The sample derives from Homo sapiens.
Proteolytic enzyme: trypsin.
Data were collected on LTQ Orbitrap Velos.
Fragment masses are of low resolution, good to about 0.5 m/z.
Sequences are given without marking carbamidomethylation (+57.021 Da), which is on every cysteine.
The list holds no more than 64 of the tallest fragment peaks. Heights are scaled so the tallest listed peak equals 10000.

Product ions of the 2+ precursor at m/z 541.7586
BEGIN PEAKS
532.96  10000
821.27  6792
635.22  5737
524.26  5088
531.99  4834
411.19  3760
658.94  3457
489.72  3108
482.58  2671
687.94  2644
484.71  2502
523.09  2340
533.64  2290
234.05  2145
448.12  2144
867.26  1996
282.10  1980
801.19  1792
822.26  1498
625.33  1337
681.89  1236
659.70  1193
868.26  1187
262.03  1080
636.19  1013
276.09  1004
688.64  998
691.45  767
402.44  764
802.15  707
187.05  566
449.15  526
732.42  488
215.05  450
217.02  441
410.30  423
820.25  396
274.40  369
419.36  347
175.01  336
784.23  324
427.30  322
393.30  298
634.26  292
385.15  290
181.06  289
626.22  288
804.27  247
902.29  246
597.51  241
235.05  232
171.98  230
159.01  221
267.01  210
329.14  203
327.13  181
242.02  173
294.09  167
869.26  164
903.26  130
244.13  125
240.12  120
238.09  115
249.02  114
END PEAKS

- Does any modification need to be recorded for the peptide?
  Yep: a heavy SILAC label on R8.

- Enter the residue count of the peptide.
  Residues: 8.

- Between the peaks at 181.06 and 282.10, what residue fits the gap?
  The gap is 101.04, which matches threonine (T), residue mass 101.05.

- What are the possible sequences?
  NFWSHETR[+6.0201] - confident, 99%

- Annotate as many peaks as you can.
  532.96 precursor-H2O²⁺, 821.27 y6, 635.22 y5, 411.19 y3, 484.71 y7²⁺, 533.64 precursor-NH3²⁺, 234.05 a2, 448.12 b3, 282.10 y2, 801.19 b6, 822.26 y6+i, 262.03 b2, 636.19 y5+i, 802.15 b6+i, 449.15 b3+i, 784.23 b6-NH3, 181.06 y1, 804.27 y6-NH3, 902.29 b7, 159.01 immonium W, 903.26 b7+i